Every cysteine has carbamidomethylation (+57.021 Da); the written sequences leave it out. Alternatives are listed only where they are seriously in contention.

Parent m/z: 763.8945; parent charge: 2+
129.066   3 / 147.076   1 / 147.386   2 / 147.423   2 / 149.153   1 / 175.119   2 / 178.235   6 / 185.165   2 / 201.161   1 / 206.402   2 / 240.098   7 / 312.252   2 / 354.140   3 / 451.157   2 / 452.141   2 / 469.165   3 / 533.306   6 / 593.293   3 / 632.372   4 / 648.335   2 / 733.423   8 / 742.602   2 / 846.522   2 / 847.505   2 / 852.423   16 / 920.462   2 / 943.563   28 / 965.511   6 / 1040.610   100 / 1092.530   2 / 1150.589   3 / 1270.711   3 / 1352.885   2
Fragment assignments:
| m/z | ion |
|---|---|
| 175.119 | y1 |
| 240.098 | b2-H2O |
| 354.140 | b3-H2O |
| 469.165 | b4-H2O |
| 533.306 | y5 |
| 632.372 | y6 |
| 733.423 | y7 |
| 943.563 | y9 |
| 1040.610 | y10 |
Sequence: EQNDPPLTVASSIR [probable]
Modified residues: none; Chemical formula: C64H107N19O24; Precursor mass error: +0.5 ppm; Explained intensity: 69%; Cleavages seen: 6 of 13; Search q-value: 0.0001; Source protein: Uncharacterized protein LOC113495061 isoform X1 (LOC113495061, A0A7E5VME9); Position in protein: 176-189; Species: Trichoplusia ni; Precursor neutral mass: 1525.774 Da; Order taken from the database: E1-D4, P6-L7, A10-I13

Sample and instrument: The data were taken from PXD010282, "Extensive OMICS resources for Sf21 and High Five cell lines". Organisms in this study: Spodoptera frugiperda and Trichoplusia ni. Digested with trypsin. Where isotope peaks gave a fragment's charge, it was converted to its singly charged m/z.